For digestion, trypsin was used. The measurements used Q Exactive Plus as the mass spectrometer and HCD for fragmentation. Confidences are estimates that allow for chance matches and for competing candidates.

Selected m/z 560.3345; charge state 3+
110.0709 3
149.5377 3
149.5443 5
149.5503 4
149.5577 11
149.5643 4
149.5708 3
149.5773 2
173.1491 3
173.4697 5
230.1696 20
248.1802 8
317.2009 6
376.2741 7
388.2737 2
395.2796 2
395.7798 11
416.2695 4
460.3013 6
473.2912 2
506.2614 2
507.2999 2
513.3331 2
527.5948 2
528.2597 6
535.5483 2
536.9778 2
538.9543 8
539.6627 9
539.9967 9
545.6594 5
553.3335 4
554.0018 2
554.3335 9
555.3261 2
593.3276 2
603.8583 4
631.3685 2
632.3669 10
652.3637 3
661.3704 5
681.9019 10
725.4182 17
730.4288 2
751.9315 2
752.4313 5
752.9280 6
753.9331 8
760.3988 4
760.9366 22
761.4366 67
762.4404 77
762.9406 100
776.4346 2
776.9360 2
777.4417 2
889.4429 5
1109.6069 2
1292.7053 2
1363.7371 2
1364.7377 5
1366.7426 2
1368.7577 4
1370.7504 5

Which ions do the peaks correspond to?
mz,ion
230.1696,whole tag
317.2009,b_1
376.2741,y_1
388.2737,a_2
395.7798,y_3^2
416.2695,b_2
460.3013,y_4^2
473.2912,b_3
553.3335,y_6^2
554.3335,precursor-H2O^3
603.8583,y_7^2
632.3669,y_8^2
652.3637,b_9^2
681.9019,y_9^2
760.3988,b_6
889.4429,b_7

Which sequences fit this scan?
{"(+229.16)-SVGTGEEGK(+229.16)K(+229.16)": "high"}

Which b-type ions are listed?
b1, b2, b3, b6, b7 and b9.

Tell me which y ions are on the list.
y1, y3, y4, y6, y7, y8 and y9.

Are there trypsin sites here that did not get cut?
Missed cleavages: 1; C-terminal to K9.